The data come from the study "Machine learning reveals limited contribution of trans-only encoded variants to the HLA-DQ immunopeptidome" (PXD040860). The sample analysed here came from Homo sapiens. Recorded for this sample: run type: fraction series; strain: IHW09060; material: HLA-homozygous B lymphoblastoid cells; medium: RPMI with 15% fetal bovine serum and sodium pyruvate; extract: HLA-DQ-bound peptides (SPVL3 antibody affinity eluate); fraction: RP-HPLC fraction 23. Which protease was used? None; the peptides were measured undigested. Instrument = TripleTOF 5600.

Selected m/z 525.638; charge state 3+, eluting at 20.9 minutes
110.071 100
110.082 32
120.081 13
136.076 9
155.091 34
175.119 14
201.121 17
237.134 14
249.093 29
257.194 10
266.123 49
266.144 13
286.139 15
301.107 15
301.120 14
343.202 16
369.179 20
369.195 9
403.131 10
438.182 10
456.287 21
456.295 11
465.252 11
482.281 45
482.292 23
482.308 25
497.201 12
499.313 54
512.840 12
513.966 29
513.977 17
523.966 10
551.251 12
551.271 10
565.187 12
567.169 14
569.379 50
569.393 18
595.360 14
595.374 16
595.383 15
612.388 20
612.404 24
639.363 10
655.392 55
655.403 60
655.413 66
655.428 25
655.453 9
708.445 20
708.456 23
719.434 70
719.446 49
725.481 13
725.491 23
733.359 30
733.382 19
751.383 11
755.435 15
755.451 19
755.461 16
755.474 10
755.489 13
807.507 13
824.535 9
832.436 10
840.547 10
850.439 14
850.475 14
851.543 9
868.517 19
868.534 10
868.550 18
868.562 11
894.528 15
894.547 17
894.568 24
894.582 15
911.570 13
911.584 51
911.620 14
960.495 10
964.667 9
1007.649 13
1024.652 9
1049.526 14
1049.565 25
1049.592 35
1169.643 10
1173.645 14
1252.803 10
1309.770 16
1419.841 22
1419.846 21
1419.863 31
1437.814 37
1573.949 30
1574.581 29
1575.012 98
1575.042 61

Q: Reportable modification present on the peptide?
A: No, none.

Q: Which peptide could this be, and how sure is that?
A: HQGDILSVIIPRAR
Estimated confidence: 0.90
Competing matches: none

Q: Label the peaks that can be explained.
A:
immonium H 110.07
y13 2+ 719.43
y12 2+ 655.40
y4 499.31
y8 911.58
y10 2+ 569.38
b2 266.12
b9 2+ 482.28
y13 1437.81
b7-H2O 733.36
b2-NH3 249.09
y6-NH3 708.46
y13-H2O 1419.84
y5 612.39
y8-NH3 894.55
y5-NH3 595.37
y12 1309.77
GDI internal 286.14
QGD internal 301.12
y1 175.12
b11 1173.65
b8 850.44
y7-NH3 807.51
y9-NH3 1007.65
y6 725.48
b5 551.25
y9 2+ 512.84
b7 751.38
y8 2+ 456.30
y11 1252.80
b8-H2O 832.44
b4 438.18
y9 1024.65
y7 824.54

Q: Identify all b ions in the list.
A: b2, b4, b5, b7, b8, b9 and b11.